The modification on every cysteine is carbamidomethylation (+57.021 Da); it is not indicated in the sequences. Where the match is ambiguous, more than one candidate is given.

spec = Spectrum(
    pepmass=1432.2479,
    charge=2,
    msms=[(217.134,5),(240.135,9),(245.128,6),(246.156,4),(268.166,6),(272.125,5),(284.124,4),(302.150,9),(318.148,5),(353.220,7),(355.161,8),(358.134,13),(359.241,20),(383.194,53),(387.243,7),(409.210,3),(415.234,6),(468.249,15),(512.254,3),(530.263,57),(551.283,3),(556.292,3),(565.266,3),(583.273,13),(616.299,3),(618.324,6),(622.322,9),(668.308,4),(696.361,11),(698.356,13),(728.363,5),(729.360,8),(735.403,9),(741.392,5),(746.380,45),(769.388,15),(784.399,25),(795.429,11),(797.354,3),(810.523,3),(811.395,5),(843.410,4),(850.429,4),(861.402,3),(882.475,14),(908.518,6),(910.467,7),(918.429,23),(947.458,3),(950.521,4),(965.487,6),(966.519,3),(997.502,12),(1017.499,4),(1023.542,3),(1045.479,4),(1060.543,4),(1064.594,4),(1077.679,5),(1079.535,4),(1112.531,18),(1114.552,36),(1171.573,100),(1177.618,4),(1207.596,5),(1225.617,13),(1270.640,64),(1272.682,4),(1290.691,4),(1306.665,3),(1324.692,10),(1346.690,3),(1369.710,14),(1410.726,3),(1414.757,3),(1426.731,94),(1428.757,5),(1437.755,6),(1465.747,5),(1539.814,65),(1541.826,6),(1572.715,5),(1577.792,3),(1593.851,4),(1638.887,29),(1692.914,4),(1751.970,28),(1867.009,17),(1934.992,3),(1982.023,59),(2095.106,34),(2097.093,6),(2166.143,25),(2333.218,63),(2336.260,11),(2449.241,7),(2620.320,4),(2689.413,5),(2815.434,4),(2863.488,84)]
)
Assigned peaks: a2 217.134 | internal PAA 240.135 | b2 245.128 | y2 246.156 | internal PGL 268.166 | internal VGD 272.125 | internal DPA 284.124 | b3 302.150 | internal PAAI 353.220 | internal DPAA 355.161 | internal GDQG 358.134 | y3 359.241 | internal PGLD 383.194 | b4 415.234 | internal PAAID 468.249 | b5-H2O 512.254 | b5 530.263 | internal PGLDPA 551.283 | internal PAAIDD 583.273 | y6 618.324 | b7 698.356 | y7-H2O 728.363 | y7-NH3 729.360 | a8 741.392 | y7 746.380 | b8 769.388 | y8 861.402 | b9 882.475 | y9 918.429 | b10 997.502 | y10 1017.499 | b11 1112.531 | y11 1114.552 | y12 1171.573 | b12-H2O 1207.596 | b12 1225.617 | y13 1270.640 | y26-H2O²⁺ 1272.682 | b13-H2O 1306.665 | b13 1324.692 | y14 1369.710 | y15 1426.731 | b14 1437.755 | y16 1539.814 | b16 1593.851 | y17 1638.887 | b17 1692.914 | y18 1751.970 | y19 1867.009 | y20 1982.023 | y21 2095.106 | y22 2166.143 | y25 2449.241 | precursor 2863.488
Ranked matches:
#1 FPGLDPAAIDDIVLGVVGPVGDQGSDIAR (0.99)
Mods: none | Elemental formula: C127H203N33O42 | Backbone bonds with an ion: 23 of 28 | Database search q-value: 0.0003 | Species: Streptomyces rimosus | Precursor neutral mass: 2862.481 Da | Stretches of unproven order: F1-P2, P6-A7, G24-D26, A28-R29

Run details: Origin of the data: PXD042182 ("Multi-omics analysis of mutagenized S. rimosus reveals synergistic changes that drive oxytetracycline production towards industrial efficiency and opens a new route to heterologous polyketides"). The sample derives from Streptomyces rimosus subsp. rimosus. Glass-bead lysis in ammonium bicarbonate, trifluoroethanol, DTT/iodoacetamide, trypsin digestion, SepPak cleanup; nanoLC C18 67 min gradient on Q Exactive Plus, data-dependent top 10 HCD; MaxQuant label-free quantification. Conditions of this sample: material: cells. The proteins were cleaved with trypsin. Fragments with a clear isotope pattern were recalculated as singly charged ions.